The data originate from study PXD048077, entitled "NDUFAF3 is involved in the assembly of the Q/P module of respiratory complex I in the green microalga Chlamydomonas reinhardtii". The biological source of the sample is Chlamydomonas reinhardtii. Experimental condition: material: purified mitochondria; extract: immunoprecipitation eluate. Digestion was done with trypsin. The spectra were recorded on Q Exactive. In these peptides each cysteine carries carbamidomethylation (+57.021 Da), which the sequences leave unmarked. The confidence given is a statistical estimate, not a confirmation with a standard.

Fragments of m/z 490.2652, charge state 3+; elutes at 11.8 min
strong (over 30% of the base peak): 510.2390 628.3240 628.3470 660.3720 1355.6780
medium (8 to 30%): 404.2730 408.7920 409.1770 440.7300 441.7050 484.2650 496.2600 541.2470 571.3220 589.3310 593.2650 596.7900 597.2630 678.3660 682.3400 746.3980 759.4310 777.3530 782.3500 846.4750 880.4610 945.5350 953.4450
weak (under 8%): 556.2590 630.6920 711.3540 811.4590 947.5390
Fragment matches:
| m/z | ion |
|---|---|
| 589.3310 | y6 |
| 660.3720 | y7 |
| 759.4310 | y8 |
| 846.4750 | y9 |
| 945.5350 | y10 |
| 1355.6780 | y14 |
| 880.4610 | b9 |
| 440.7300 | b9^2 |
| 571.3220 | y6-18 |
| 484.2650 | parent-18^3 |
First choice: LTGDHVSVADAAGKK [high]
Molecular formula: C62H105N19O22
Calculated monoisotopic mass: 1467.7682 Da
Explained intensity: 41%
Bonds covered: 6 of 14
Order not fixed by the main ion series: T2-H5, D10-K15